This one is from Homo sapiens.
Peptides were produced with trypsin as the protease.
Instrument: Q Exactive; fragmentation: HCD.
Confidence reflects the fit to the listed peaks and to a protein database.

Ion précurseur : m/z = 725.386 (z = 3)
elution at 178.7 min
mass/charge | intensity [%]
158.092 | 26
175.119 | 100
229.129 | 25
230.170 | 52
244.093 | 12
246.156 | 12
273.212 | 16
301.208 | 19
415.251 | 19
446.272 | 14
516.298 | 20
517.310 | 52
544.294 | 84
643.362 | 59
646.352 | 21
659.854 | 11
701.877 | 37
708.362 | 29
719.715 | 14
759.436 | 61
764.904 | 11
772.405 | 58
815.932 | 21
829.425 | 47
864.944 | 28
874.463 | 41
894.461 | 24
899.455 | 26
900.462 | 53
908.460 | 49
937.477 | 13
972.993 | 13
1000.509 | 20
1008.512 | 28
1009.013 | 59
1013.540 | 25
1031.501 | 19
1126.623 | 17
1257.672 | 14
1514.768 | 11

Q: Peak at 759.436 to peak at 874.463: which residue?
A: Peak-to-peak difference 115.027; matches aspartate (D), residue mass 115.027.

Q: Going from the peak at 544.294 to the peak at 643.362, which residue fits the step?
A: Between the peaks lies a gap of 99.068, matching valine (V), for which the residue mass is 99.068.

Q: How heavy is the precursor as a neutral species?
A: 2173.136 Da, from (m/z − 1.00728) × 3.

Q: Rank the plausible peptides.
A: [TMT6plex]-ANEVEQMIRDLEASIAR (almost certain)

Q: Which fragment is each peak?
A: y1 = 175.119, b3 = 544.294, y7 = 759.436, b4 = 643.362, b5 = 772.405, b6 = 900.462, tag ion = 230.170, y5 = 517.310, b14++ = 908.460, b12++ = 829.425, y8 = 874.463, y12++ = 701.877, b10++ = 708.362, b13++ = 864.944, y1-NH3 = 158.092, b14-H2O++ = 899.455, y2-NH3 = 229.129, y9-NH3 = 1013.540, y14++ = 815.932, y6 = 646.352, a3 = 516.298, b1 = 301.208, b2 = 415.251, b7 = 1031.501, y10-NH3 = 1126.623, a1 = 273.212, y11-NH3 = 1257.672, parent-NH3+++ = 719.715, y4 = 446.272, y16++ = 937.477, y2 = 246.156, internal NE = 244.093, y13-NH3 = 1514.768, b11++ = 764.904

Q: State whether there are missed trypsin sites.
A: It contains 1, located after R9.

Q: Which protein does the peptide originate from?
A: Cytoplasmic dynein 1 heavy chain 1 (DYNC1H1, Q14204), residues 3430 to 3446.